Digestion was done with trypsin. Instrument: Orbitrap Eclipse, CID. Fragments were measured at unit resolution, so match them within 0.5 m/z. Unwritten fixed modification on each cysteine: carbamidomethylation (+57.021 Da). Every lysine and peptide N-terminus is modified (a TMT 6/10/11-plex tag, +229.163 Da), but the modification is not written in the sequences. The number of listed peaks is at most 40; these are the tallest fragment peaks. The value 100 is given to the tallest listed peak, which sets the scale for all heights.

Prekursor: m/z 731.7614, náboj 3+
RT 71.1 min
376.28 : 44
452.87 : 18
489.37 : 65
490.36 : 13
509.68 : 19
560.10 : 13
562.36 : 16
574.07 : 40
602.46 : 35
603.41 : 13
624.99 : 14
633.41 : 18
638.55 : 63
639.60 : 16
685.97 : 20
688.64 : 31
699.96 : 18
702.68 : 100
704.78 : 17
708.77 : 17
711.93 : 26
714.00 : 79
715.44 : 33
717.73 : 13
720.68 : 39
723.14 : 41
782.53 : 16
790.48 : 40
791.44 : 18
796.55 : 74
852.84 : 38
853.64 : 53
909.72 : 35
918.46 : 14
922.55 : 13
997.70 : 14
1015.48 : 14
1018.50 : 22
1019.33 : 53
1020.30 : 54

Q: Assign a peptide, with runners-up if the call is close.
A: KMWLEEQGMILK
Match confidence: very strong, 99%

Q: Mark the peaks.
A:
b7++ 702.68
b9++ 796.55
y2 489.37
b6++ 638.55
y1 376.28
y5 790.48
b5++ 574.07
b10++ 852.84
b11++ 909.72
y3 602.46
y4-H2O 715.44
b4++ 509.68
y5 13C 791.44
b3++ 452.87
y6 918.46
y3 13C 603.41
y2 13C 490.36

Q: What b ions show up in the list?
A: b3, b4, b5, b6, b7, b9, b10 and b11.

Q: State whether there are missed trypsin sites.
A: Yes, 1: after K1.

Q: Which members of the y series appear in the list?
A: y1, y2, y3, y5 and y6.

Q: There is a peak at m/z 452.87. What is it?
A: m/z 452.87 is b3++: the first 3 residues (KMW), charge 2+.